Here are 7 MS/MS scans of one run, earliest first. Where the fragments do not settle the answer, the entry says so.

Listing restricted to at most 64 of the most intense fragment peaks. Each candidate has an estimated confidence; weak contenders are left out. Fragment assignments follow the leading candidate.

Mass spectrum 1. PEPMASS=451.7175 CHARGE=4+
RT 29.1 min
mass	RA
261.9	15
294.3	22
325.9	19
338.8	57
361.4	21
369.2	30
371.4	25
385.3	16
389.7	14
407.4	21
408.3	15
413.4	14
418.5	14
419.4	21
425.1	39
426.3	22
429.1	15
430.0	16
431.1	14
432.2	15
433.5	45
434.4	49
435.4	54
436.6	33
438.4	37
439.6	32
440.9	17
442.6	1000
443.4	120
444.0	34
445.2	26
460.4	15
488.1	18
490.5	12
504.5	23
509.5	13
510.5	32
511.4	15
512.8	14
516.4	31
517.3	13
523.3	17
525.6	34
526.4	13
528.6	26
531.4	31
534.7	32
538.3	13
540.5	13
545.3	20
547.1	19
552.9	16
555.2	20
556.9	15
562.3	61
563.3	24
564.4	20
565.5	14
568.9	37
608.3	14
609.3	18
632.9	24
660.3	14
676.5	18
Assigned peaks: no assignments
Candidate: not identified

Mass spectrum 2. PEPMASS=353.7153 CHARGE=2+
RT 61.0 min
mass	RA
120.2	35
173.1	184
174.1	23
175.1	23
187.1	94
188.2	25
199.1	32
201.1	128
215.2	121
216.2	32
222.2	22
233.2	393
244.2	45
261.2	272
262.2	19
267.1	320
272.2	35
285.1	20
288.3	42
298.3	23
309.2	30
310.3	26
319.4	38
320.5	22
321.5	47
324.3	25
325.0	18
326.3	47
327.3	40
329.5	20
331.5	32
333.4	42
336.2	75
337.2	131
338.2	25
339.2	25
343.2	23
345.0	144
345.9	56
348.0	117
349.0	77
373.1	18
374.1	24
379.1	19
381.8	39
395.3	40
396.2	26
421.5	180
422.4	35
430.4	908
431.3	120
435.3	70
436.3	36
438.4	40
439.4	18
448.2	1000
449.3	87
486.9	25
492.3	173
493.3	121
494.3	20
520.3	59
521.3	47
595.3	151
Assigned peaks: no assignments
Candidate: unknown

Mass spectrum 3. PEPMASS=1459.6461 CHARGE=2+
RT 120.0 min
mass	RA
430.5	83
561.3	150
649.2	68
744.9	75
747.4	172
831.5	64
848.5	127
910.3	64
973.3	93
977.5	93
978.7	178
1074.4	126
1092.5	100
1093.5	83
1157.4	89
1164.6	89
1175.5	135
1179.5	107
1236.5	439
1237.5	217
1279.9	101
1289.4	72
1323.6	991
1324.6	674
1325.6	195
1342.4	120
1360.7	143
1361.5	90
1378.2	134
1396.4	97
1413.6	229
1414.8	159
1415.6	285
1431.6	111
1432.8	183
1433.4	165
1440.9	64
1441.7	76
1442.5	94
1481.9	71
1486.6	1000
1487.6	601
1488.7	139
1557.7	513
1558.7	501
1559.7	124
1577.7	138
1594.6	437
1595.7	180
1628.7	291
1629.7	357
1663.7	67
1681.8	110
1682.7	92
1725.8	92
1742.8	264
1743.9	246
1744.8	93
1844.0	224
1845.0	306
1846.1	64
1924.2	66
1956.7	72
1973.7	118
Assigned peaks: no assignments
Candidate: no confident match

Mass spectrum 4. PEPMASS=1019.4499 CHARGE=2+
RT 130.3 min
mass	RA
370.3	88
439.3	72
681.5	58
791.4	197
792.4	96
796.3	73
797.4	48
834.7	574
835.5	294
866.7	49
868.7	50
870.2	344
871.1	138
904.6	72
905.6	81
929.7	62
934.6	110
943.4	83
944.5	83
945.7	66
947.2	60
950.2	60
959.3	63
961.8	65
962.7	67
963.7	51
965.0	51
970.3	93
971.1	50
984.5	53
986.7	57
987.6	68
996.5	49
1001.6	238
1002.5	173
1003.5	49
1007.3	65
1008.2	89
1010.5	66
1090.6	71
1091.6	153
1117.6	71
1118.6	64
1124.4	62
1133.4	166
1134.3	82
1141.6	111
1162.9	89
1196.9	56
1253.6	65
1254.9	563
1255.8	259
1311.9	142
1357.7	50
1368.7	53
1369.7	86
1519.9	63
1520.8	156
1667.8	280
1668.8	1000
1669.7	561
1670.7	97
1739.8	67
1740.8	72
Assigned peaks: no assignments
Candidate: no confident match

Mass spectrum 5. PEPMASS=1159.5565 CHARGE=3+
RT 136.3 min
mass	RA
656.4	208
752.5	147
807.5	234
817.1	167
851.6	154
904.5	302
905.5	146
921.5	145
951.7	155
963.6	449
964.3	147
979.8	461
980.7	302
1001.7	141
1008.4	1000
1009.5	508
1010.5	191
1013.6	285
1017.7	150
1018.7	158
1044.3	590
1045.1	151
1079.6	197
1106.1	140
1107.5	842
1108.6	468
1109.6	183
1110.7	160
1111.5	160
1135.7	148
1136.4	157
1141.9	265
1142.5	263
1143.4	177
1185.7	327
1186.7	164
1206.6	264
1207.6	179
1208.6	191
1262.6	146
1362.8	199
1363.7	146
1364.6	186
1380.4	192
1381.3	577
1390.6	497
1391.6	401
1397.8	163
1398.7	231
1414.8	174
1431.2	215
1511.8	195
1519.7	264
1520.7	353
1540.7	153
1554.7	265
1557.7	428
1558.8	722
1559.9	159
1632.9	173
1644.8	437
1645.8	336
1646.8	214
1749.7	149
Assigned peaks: no assignments
Candidate: no confident match

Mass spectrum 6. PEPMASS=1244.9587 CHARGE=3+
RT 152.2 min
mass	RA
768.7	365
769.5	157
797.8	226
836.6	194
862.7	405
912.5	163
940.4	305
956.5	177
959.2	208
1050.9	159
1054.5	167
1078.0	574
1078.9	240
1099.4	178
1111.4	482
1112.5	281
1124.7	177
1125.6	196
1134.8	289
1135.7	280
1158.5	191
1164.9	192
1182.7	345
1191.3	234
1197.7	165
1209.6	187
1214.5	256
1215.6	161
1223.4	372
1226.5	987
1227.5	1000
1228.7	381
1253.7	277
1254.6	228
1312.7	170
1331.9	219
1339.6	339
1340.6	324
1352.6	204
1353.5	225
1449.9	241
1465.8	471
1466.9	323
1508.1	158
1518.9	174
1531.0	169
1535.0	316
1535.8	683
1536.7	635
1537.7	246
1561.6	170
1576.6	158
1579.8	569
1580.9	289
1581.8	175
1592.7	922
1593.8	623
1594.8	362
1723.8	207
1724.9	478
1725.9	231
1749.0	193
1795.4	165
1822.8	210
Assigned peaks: no assignments
Candidate: unassigned

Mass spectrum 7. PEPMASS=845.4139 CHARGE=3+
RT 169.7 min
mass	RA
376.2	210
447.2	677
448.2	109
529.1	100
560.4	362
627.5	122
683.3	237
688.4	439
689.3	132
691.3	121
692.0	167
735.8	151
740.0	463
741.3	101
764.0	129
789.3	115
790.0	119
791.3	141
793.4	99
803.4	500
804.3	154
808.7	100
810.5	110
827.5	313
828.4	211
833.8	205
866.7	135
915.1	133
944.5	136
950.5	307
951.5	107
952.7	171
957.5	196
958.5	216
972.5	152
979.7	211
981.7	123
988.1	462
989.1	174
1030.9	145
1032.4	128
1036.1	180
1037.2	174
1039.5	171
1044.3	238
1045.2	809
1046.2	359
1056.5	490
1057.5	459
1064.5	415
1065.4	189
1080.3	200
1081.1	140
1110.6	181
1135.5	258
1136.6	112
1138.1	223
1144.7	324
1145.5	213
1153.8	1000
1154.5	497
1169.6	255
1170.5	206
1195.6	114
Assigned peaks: no assignments
Candidate: no peptide assigned

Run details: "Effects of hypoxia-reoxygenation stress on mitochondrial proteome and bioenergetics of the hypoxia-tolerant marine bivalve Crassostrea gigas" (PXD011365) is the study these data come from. Organism of origin: Magallana gigas. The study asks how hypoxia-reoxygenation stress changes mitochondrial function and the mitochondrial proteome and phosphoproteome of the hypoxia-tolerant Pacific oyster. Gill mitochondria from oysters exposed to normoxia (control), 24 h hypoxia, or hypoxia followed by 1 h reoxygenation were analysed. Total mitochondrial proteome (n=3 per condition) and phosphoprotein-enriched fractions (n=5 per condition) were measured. Conditions of this sample: material: gill mitochondria; extract: phosphoprotein-enriched mitochondrial proteins. Peptides were generated by digestion with trypsin. MS/MS fragmentation: CID. Fragment m/z values are accurate only to about 0.5.